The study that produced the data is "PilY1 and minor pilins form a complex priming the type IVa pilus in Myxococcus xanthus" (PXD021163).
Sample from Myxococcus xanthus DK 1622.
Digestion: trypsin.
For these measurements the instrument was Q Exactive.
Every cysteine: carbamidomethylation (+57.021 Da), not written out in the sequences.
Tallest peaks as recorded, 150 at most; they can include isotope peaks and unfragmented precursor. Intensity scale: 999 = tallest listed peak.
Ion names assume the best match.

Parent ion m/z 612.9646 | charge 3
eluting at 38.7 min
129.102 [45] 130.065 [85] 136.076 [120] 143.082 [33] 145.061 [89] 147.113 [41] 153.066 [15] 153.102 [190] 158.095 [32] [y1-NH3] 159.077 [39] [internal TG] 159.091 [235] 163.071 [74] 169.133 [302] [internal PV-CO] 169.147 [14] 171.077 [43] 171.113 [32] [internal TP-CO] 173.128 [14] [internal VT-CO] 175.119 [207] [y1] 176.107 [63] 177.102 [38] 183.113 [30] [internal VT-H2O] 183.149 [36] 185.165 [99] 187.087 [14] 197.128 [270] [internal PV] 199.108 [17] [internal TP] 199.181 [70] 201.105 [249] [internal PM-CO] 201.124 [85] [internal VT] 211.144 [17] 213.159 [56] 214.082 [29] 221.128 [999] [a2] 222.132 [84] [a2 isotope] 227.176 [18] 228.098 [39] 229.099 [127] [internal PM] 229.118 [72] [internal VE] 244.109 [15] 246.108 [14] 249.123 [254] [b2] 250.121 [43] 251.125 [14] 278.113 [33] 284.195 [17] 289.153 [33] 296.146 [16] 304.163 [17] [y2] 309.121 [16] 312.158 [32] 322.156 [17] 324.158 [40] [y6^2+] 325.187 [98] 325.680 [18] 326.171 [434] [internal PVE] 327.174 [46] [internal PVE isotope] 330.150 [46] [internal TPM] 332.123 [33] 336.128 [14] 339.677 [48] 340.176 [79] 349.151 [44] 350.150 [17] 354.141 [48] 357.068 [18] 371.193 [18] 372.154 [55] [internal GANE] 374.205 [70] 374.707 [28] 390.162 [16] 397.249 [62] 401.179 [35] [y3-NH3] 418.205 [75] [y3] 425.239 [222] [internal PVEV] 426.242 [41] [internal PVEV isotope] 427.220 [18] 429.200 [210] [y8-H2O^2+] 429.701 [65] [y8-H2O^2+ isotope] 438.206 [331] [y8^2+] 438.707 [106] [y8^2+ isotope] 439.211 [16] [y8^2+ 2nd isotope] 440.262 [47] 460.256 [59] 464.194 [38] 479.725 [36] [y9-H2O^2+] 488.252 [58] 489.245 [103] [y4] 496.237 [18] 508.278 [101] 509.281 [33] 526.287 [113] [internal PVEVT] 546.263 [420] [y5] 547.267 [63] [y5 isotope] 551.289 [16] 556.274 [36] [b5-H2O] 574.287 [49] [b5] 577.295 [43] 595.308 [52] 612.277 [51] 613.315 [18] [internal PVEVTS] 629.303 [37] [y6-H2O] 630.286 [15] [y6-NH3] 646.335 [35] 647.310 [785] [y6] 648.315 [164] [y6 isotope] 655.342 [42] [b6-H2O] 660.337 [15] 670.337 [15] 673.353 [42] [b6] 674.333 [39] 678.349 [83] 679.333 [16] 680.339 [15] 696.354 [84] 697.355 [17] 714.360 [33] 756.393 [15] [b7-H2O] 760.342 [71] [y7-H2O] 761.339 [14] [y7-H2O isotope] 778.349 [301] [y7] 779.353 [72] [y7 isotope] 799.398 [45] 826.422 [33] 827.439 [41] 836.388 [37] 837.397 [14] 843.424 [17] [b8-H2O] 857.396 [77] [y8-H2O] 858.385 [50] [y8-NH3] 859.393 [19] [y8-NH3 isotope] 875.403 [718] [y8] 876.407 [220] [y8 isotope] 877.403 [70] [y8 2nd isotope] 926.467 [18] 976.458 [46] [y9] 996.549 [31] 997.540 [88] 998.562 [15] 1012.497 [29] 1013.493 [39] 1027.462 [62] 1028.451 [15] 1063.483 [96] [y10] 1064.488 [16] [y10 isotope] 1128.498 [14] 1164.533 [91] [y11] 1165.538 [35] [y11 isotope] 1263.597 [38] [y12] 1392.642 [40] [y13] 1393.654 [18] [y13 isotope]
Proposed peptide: TFPVEVTSTPMTGANER 0.99
Molecular formula: C78H125N21O28S
Monoisotopic mass: 1835.8724 Da
Precursor mass error: -0.2 ppm
Intensity explained: 70%
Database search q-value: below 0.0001
Protein's organism: Myxococcus xanthus
Order taken from the database: T1-F2, P3-V4